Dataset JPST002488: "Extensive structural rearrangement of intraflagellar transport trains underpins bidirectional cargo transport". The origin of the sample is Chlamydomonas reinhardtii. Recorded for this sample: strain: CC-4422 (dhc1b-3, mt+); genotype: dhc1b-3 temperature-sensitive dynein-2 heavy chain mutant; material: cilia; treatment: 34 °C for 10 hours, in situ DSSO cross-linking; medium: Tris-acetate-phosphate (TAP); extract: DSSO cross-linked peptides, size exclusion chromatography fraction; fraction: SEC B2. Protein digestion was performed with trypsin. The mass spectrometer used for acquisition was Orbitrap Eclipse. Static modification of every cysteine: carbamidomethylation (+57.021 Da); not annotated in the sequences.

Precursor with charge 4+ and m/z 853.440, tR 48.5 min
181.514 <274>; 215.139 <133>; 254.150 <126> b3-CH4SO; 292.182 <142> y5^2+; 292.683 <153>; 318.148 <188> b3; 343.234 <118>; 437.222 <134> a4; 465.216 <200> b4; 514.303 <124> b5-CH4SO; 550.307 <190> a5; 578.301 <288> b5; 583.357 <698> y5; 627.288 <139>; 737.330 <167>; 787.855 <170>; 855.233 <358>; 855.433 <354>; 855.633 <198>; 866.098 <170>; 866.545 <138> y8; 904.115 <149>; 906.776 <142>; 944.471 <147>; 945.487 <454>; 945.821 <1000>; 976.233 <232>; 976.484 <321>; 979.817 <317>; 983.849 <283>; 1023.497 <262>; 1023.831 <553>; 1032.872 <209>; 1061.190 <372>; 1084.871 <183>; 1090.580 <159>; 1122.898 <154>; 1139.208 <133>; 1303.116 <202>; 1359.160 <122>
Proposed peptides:
#1 LGM(+15.99)FIPAGCPGGKPAYHPDVTTGGFGLLPTLPR 60%
Measured neutral mass: 3409.731 Da